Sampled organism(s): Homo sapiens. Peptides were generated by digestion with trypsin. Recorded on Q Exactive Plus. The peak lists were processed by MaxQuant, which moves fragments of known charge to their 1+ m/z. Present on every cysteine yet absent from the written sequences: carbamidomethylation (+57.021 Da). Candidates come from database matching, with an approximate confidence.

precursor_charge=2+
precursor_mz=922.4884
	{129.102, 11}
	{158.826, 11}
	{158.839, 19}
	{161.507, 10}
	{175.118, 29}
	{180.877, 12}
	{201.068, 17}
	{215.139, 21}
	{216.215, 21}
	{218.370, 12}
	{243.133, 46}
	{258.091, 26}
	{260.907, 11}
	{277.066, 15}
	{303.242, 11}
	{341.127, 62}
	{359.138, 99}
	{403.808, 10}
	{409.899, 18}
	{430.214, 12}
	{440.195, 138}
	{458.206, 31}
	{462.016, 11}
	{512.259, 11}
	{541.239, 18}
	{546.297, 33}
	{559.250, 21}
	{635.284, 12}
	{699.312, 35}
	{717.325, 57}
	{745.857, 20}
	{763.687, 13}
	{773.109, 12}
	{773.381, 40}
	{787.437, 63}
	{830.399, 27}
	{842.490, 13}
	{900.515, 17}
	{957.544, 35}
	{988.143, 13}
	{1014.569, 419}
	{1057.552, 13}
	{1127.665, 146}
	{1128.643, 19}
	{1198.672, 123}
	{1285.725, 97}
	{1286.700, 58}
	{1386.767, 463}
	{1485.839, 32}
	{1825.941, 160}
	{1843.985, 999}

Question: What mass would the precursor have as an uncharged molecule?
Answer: (m/z − 1.00728) × 2 = 1842.962 Da.

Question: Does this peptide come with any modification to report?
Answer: None to report.

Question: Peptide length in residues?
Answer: Length: 18 residues.

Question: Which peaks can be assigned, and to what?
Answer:
y(1) +R	175.12
y(5)	546.30
y(7) +QL	787.44
y(8) +L	900.52
y(9) +G	957.54
y(10) +G	1014.57
y(11) +I	1127.67
y(12) +A	1198.67
y(13) +S	1285.73
y(14) +T	1386.77
y(15) +V	1485.84
b(2) +CP	258.09
b(3) +T	359.14
b(4) +V	458.21
b(5) +T	559.25
b(7) +SA	717.33
b(8) +I	830.40
b(11) +GGL	1057.55
b(3)-H2O	341.13
b(4)-H2O	440.20
b(5)-H2O	541.24
b(7)-H2O	699.31
a(4)	430.21

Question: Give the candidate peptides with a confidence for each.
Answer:
- CPTVTSAIGGLQLNSGIR | 0.99

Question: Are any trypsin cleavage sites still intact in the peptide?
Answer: It has none.

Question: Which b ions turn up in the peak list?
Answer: b2, b3, b4, b5, b7, b8 and b11.

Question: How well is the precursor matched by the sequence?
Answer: Expected m/z 922.4884; deviation 0.0 ppm.